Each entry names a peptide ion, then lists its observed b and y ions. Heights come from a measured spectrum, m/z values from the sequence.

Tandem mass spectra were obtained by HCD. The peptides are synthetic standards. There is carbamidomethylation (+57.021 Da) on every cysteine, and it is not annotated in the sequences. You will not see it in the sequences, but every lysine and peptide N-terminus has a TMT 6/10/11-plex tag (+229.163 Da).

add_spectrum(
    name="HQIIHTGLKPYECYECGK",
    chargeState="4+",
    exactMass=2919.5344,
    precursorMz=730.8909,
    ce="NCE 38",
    data={248.1475: (380, "b2++"), 297.1676: (100, "y3++"), 304.6895: (320, "b3++"), 361.2315: (80, "b4++"), 367.2291: (450, "b1"), 376.2757: (360, "y1"), 429.7610: (220, "b5++"), 433.2972: (720, "y2"), 480.2849: (120, "b6++"), 495.2877: (930, "b2"), 496.3135: (290, "b9+++"), 508.7956: (150, "b7++"), 565.3376: (70, "b8++"), 593.3278: (920, "y3"), 608.3718: (1000, "b3"), 626.0330: (150, "b12+++"), 679.3766: (90, "b13+++"), 721.4558: (900, "b4"), 734.0359: (50, "y14+++"), 743.9666: (390, "b9++"), 776.7452: (60, "b15+++"), 858.5147: (50, "b5"), 885.4338: (200, "y5"), 896.4442: (100, "y10++"), 938.5459: (70, "b12++"), 952.9861: (50, "y11++"), 981.4969: (260, "y12++"), 1018.5612: (50, "b13++"), 1032.0208: (230, "y13++"), 1045.4645: (160, "y6"), 1100.5502: (50, "y14++"), 1174.5070: (60, "y7"), 1434.6230: (170, "y9")}
)

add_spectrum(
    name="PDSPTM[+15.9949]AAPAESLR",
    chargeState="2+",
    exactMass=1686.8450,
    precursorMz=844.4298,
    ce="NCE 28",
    data={175.1190: (150, "y1"), 288.2030: (30, "y2"), 375.2350: (180, "y3"), 442.2499: (1000, "b2"), 529.2819: (220, "b3"), 672.3675: (120, "y6"), 727.3824: (40, "b5"), 743.4046: (60, "y7"), 814.4418: (60, "y8"), 874.4178: (30, "b6"), 945.4549: (50, "b7"), 961.4772: (20, "y9"), 1016.4920: (150, "b8"), 1159.5776: (70, "y11"), 1246.6096: (260, "y12"), 1313.6245: (40, "b11")}
)

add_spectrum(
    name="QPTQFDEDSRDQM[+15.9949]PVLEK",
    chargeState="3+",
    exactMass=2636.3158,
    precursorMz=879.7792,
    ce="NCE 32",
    data={358.2288: (1000, "b1"), 359.2390: (111, "y4++"), 376.2757: (222, "y1"), 505.3183: (111, "y2"), 618.4024: (111, "y3"), 684.3878: (56, "b4"), 717.3466: (56, "b10++"), 724.3925: (722, "y10++"), 774.8600: (167, "b11++"), 814.5236: (167, "y5"), 831.4562: (56, "b5"), 838.8893: (56, "b12++"), 846.4272: (278, "y12++"), 946.4832: (222, "b6"), 1140.5544: (333, "y17++"), 1190.5527: (333, "b8")}
)

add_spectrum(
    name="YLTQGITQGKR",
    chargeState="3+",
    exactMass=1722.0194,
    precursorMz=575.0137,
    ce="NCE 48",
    data={175.1190: (620, "y1"), 266.6920: (20, "y2++"), 393.2336: (1000, "b1"), 409.7559: (40, "y5++"), 466.2979: (20, "y6++"), 494.8087: (30, "y7++"), 506.3176: (520, "b2"), 532.3768: (10, "y2"), 558.8380: (40, "y8++"), 607.3653: (260, "b3"), 609.3618: (100, "y9++"), 665.9039: (50, "y10++"), 735.4238: (170, "b4"), 792.4453: (320, "b5"), 818.5046: (70, "y5"), 905.5294: (40, "b6"), 931.5886: (10, "y6"), 988.6101: (90, "y7"), 1006.5771: (10, "b7"), 1116.6687: (40, "y8"), 1217.7163: (40, "y9"), 1330.8004: (20, "y10")}
)

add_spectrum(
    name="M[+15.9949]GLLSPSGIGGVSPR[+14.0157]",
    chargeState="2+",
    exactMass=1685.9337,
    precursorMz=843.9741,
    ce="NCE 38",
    data={189.1346: (150, "y1"), 286.1874: (220, "y2"), 373.2194: (70, "y3"), 377.2056: (130, "b1"), 434.2271: (80, "b2"), 472.2878: (20, "y4"), 529.3093: (40, "y5"), 547.3112: (160, "b3"), 586.3307: (120, "y6"), 660.3952: (160, "b4"), 699.4148: (20, "y7"), 747.4272: (150, "b5"), 756.4363: (100, "y8"), 844.4800: (1000, "b6"), 931.5120: (20, "b7"), 940.5211: (620, "y10"), 988.5335: (40, "b8"), 1027.5531: (380, "y11"), 1101.6176: (10, "b9"), 1140.6372: (230, "y12"), 1215.6605: (30, "b11"), 1253.7212: (50, "y13"), 1310.7427: (250, "y14"), 1401.7609: (20, "b13")}
)

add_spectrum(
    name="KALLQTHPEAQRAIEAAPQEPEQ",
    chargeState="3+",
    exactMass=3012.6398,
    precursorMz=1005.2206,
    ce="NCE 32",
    data={147.0764: (230, "y1"), 276.1190: (90, "y2"), 373.1718: (1000, "y3"), 386.2783: (20, "b3++"), 442.8203: (40, "b4++"), 502.2144: (90, "y4"), 506.8496: (110, "b5++"), 557.3734: (220, "b6++"), 587.4281: (80, "b1"), 625.9029: (380, "b7++"), 630.2729: (10, "y5"), 658.4652: (40, "b2"), 727.3257: (320, "y6"), 738.9506: (60, "b9++"), 771.5493: (50, "b3"), 774.4691: (30, "b10++"), 798.3629: (60, "y7"), 838.4984: (240, "b11++"), 884.6334: (70, "b4"), 916.5490: (60, "b12++"), 952.0675: (60, "b13++"), 1008.6096: (100, "b14++"), 1012.6919: (90, "b5"), 1073.1309: (240, "b15++"), 1108.6494: (340, "b16++"), 1113.7396: (90, "b6"), 1144.1680: (940, "b17++"), 1192.6943: (20, "b18++"), 1250.7985: (100, "b7"), 1256.7236: (180, "b19++"), 1321.2450: (580, "b20++"), 1434.2926: (30, "b22++"), 1476.8939: (20, "b9"), 1537.7605: (20, "y14"), 1763.8558: (50, "y16")}
)

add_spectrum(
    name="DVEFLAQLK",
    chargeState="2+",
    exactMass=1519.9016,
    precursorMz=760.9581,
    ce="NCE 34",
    data={345.1971: (910, "b1"), 376.2757: (1000, "y1"), 444.2656: (470, "b2"), 489.3598: (530, "y2"), 573.3082: (760, "b3"), 617.4184: (400, "y3"), 688.4555: (650, "y4"), 720.3766: (600, "b4"), 801.5396: (300, "y5"), 833.4606: (470, "b5"), 904.4977: (310, "b6"), 948.6080: (250, "y6"), 1032.5563: (260, "b7"), 1077.6505: (160, "y7"), 1145.6404: (120, "b8"), 1176.7190: (120, "y8")}
)

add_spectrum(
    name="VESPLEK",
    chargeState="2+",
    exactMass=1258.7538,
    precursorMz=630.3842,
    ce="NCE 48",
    data={329.2386: (1000, "b1"), 376.2757: (680, "y1"), 458.2812: (840, "b2"), 505.3183: (270, "y2"), 545.3132: (270, "b3"), 618.4024: (70, "y3"), 642.3660: (40, "b4"), 715.4551: (160, "y4"), 755.4501: (30, "b5"), 802.4872: (50, "y5"), 884.4927: (20, "b6"), 931.5298: (20, "y6")}
)

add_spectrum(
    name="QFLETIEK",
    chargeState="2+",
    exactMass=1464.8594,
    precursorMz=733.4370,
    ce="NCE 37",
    data={358.2288: (1000, "b1"), 376.2757: (610, "y1"), 505.2972: (810, "b2"), 618.3813: (510, "b3"), 747.4238: (480, "b4"), 848.4927: (560, "y5"), 961.5767: (330, "y6"), 1090.5981: (150, "b7"), 1108.6451: (330, "y7")}
)

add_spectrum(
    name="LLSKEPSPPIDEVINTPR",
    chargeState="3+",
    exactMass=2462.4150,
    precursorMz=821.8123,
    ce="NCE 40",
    data={175.1190: (260, "y1"), 272.1717: (460, "y2"), 343.2543: (990, "b1"), 373.2194: (120, "y3"), 450.8178: (320, "b4++"), 456.3383: (480, "b2"), 487.2623: (150, "y4"), 515.3391: (1000, "b5++"), 543.3704: (260, "b3"), 563.8654: (240, "b6++"), 577.3142: (50, "y10++"), 600.3464: (200, "y5"), 607.3815: (740, "b7++"), 625.8406: (250, "y11++"), 655.9078: (70, "b8++"), 669.3566: (10, "y12++"), 699.4148: (360, "y6"), 704.4342: (50, "b9++"), 760.9763: (90, "b10++"), 818.4897: (400, "b11++"), 828.4574: (860, "y7"), 883.0110: (390, "b12++"), 900.6282: (100, "b4"), 932.5452: (80, "b13++"), 943.4843: (420, "y8"), 961.0333: (30, "y15++"), 1004.5493: (50, "y16++"), 1029.6709: (250, "b5"), 1056.5684: (190, "y9"), 1061.0913: (60, "y17++"), 1126.7236: (50, "b6"), 1153.6212: (590, "y10"), 1213.7556: (110, "b7"), 1250.6740: (460, "y11"), 1337.7059: (70, "y12"), 1434.7587: (460, "y13"), 1563.8013: (40, "y14")}
)

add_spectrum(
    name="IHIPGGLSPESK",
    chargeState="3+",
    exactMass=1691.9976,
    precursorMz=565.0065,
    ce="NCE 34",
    data={240.6602: (20, "b2++"), 343.2543: (120, "b1"), 345.2052: (700, "y4++"), 374.2394: (80, "b5++"), 376.2757: (130, "y1"), 388.7212: (120, "y5++"), 402.7501: (380, "b6++"), 459.2921: (150, "b7++"), 463.3078: (530, "y2"), 480.3132: (650, "b2"), 502.8082: (140, "b8++"), 550.8111: (160, "y9++"), 592.3503: (260, "y3"), 593.3973: (990, "b3"), 607.3531: (10, "y10++"), 689.4031: (1000, "y4"), 747.4715: (20, "b5"), 776.4351: (260, "y5"), 804.4929: (100, "b6"), 917.5770: (80, "b7"), 946.5406: (20, "y7"), 1003.5621: (30, "y8"), 1004.6090: (70, "b8"), 1100.6149: (20, "y9")}
)

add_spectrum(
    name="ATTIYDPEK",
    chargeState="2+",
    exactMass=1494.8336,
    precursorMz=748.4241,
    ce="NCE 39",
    data={301.2073: (240, "b1"), 376.2757: (360, "y1"), 402.2550: (180, "b2"), 503.3027: (330, "b3"), 505.3183: (60, "y2"), 602.3711: (1000, "y3"), 616.3867: (180, "b4"), 717.3980: (60, "y4"), 779.4501: (60, "b5"), 880.4614: (40, "y5"), 894.4770: (290, "b6"), 993.5454: (10, "y6"), 1195.6407: (10, "y8")}
)